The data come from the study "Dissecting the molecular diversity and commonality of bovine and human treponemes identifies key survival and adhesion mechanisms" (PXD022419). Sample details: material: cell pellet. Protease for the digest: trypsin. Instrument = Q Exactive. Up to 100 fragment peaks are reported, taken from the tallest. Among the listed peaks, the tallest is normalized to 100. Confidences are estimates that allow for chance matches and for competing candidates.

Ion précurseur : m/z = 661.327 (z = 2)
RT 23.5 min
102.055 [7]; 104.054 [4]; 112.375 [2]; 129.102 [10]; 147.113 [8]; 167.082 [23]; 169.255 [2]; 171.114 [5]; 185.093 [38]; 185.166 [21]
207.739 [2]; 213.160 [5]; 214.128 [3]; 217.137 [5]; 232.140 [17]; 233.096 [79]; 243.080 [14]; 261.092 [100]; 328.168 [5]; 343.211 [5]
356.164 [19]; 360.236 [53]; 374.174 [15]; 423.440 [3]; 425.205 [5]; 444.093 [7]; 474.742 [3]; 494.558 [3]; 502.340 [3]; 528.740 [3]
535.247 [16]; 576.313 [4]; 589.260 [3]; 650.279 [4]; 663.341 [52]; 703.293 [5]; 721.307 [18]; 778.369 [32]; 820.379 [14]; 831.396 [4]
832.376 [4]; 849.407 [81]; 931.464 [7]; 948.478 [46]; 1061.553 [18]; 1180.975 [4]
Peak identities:
* 147.113 = y1+
* 360.236 = y3+
* 576.313 = y5+
* 663.341 = y6+
* 778.369 = y7+
* 849.407 = y8+
* 425.205 = y8++
* 948.478 = y9+
* 474.742 = y9++
* 1061.553 = y10+
* 261.092 = b2+
* 374.174 = b3+
* 129.102 = y1-H2O+
* 343.211 = y3-NH3+
* 831.396 = y8-H2O+
* 832.376 = y8-NH3+
* 243.080 = b2-H2O+
* 356.164 = b3-H2O+
* 102.055 = a1+
* 233.096 = a2+
* 171.114 = VA internal
* 185.166 = IV-CO internal
* 213.160 = IV internal
* 214.128 = GR internal
* 104.054 = Imm-M
Best hit: EMIVADSTDGRK (99%)
Mods: none | Calculated mass: 1320.6344 Da | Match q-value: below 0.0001 | Precursor neutral mass: 1320.639 Da | Order taken from the database: E1-M2, T8-D9, G10-R11